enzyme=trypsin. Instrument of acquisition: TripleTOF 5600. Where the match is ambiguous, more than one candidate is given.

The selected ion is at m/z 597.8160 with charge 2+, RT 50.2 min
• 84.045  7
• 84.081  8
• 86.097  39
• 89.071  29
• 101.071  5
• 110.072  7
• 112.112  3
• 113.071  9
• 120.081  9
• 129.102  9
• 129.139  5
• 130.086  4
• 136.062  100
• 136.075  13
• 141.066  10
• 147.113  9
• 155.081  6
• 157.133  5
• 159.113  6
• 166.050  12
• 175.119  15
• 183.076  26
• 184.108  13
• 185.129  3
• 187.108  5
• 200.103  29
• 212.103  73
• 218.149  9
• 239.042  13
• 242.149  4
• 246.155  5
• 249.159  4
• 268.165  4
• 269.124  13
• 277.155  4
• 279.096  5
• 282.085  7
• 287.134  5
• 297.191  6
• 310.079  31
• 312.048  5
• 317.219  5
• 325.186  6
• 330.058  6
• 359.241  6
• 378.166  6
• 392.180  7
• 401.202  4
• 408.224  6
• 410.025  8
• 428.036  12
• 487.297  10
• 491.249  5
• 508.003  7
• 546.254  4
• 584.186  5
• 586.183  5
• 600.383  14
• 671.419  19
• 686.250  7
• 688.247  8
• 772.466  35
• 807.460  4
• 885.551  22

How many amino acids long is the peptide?
11 residues.

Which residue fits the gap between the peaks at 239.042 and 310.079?
The two peaks differ by 71.037; this matches alanine (A), residue mass 71.037.

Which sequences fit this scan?
S[Phospho]AALTALQLAR [99%]

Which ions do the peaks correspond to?
y1 = 175.12 | y2 = 246.16 | y3 = 359.24 | y4 = 487.30 | y5 = 600.38 | y6 = 671.42 | y7 = 772.47 | y8 = 885.55 | b2 = 239.04 | b3 = 310.08 | b2-H3PO4 = 141.07 | b3-H3PO4 = 212.10 | b4-H3PO4 = 325.19 | a3 = 282.09 | imm(Q-NH3) = 84.05 | imm(L/I) = 86.10 | imm(Q) = 101.07